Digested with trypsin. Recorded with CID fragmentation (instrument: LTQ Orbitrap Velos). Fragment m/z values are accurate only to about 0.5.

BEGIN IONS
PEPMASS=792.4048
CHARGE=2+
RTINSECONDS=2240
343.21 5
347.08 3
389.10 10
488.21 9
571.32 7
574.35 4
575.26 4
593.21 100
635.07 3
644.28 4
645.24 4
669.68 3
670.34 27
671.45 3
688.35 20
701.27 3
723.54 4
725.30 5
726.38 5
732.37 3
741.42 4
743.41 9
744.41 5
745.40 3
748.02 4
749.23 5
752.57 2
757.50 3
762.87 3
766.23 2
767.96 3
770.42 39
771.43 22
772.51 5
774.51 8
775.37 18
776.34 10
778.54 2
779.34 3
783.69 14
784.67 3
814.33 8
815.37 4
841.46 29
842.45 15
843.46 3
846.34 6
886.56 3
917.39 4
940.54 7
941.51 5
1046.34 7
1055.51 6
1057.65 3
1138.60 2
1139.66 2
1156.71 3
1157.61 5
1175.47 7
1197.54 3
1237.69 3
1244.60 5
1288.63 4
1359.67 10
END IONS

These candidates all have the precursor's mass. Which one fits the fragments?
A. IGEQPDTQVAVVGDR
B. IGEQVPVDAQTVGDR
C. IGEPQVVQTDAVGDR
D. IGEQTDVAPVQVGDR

The peptide is IGEQTDVAPVQVGDR (D). b and y ion matches: 6 for A, 6 for B, 4 for C and 12 for D.

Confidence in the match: 0.99
Labelled peaks: 347.08 = y3 +GDR | 574.35 = y5 +QV | 770.42 = y7 +PV | 841.46 = y8 +A | 940.54 = y9 +V | 1055.51 = y10 +D | 1156.71 = y11 +T | 644.28 = b6 | 743.41 = b7 +V | 814.33 = b8 +A | 1237.69 = b12 | 725.30 = b7-18 | 783.69 = precursor-18^2+ | 771.43 = y7 13C | 815.37 = b8 13C | 842.45 = y8 13C | 941.51 = y9 13C